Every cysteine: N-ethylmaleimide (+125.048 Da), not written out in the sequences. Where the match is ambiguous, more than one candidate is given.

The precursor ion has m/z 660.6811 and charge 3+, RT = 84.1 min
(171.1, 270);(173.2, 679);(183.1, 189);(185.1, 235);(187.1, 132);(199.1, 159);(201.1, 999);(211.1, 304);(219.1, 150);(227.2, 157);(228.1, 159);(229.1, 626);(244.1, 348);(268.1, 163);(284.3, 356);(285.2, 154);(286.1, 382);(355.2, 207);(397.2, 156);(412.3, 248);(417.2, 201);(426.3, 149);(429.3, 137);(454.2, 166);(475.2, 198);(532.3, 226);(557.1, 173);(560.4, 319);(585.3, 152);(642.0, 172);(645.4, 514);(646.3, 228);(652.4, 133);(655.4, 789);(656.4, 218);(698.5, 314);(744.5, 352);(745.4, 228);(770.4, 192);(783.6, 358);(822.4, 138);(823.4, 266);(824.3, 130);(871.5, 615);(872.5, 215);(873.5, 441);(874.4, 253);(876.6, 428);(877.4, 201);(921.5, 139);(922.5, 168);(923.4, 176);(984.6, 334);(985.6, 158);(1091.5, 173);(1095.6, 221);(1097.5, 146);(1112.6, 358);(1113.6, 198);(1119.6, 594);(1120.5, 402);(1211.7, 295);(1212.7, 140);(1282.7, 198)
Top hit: [+42.0106]-DAGEGLLAVQITDPEGKPK
Est. probability: 25%
Other possibilities: nothing close
Precursor neutral mass: 1979.021 Da
Peak assignments:
(171.1, 270) <?>;(173.2, 679) <?>;(183.1, 189) <?>;(185.1, 235) <?>;(187.1, 132) <?>;(199.1, 159) <?>;(201.1, 999) <a2>;(211.1, 304) <b2-H2O>;(219.1, 150) <?>;(227.2, 157) <y2-NH3>;(228.1, 159) <?>;(229.1, 626) <b2>;(244.1, 348) <y2>;(268.1, 163) <b3-H2O>;(284.3, 356) <?>;(285.2, 154) <?>;(286.1, 382) <b3>;(355.2, 207) <y3-NH3>;(397.2, 156) <b4-H2O>;(412.3, 248) <y4-NH3>;(417.2, 201) <?>;(426.3, 149) <?>;(429.3, 137) <y4>;(454.2, 166) <b5-H2O>;(475.2, 198) <?>;(532.3, 226) <?>;(557.1, 173) <y10 2+>;(560.4, 319) <?>;(585.3, 152) <b6>;(642.0, 172) <y12 2+>;(645.4, 514) <?>;(646.3, 228) <?>;(652.4, 133) <?>;(655.4, 789) <y6>;(656.4, 218) <y6 M+1>;(698.5, 314) <y13 2+>;(744.5, 352) <?>;(745.4, 228) <?>;(770.4, 192) <y7>;(783.6, 358) <y15 2+>;(822.4, 138) <?>;(823.4, 266) <?>;(824.3, 130) <?>;(871.5, 615) <y8>;(872.5, 215) <y8 M+1>;(873.5, 441) <?>;(874.4, 253) <?>;(876.6, 428) <y17 2+>;(877.4, 201) <?>;(921.5, 139) <?>;(922.5, 168) <?>;(923.4, 176) <?>;(984.6, 334) <y9>;(985.6, 158) <y9 M+1>;(1091.5, 173) <?>;(1095.6, 221) <y10-NH3>;(1097.5, 146) <?>;(1112.6, 358) <y10>;(1113.6, 198) <y10 M+1>;(1119.6, 594) <?>;(1120.5, 402) <?>;(1211.7, 295) <y11>;(1212.7, 140) <y11 M+1>;(1282.7, 198) <y12>

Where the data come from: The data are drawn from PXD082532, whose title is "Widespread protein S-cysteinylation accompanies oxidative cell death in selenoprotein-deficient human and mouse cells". The study's record names Homo sapiens and Mus musculus. Experimental condition: extract: in-gel tryptic digest. Proteins were proteolysed with trypsin. Fragmentation was carried out by HCD, with Orbitrap Fusion Lumos as the instrument. Fragments were measured at unit resolution, so match them within 0.5 m/z.